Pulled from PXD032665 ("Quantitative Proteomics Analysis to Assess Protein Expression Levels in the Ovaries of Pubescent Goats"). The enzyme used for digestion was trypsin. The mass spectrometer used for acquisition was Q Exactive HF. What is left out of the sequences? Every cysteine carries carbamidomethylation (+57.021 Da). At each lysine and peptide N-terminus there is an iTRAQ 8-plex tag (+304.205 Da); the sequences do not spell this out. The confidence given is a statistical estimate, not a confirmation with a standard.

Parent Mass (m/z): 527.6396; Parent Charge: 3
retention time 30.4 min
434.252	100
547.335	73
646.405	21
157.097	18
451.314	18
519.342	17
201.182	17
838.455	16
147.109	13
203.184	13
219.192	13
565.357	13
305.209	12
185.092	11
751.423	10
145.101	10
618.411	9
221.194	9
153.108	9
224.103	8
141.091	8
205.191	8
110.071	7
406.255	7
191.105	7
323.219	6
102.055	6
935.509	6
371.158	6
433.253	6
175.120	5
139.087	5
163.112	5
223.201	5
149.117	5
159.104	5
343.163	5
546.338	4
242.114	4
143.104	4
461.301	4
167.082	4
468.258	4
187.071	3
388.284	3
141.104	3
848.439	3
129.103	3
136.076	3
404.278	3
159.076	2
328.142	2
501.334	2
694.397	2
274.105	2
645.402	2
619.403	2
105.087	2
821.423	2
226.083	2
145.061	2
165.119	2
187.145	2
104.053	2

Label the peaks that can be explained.
451.314 is y1; 565.357 is y2; 694.397 is y3; 751.423 is y4; 838.455 is y5; 935.509 is y6; 468.258 is y6 2+; 434.252 is b1; 547.335 is b2; 646.405 is b3; 821.423 is y5-NH3; 406.255 is a1; 519.342 is a2; 618.411 is a3; 145.061 is int SG; 157.097 is int PS-CO; 159.076 is int GE-CO; 167.082 is int PS-H2O; 185.092 is int PS; 187.071 is int GE; 224.103 is int PSG-H2O; 242.114 is int PSG; 102.055 is E immonium; 305.209 is whole tag

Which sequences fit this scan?
ELVPSGENK, probability 0.99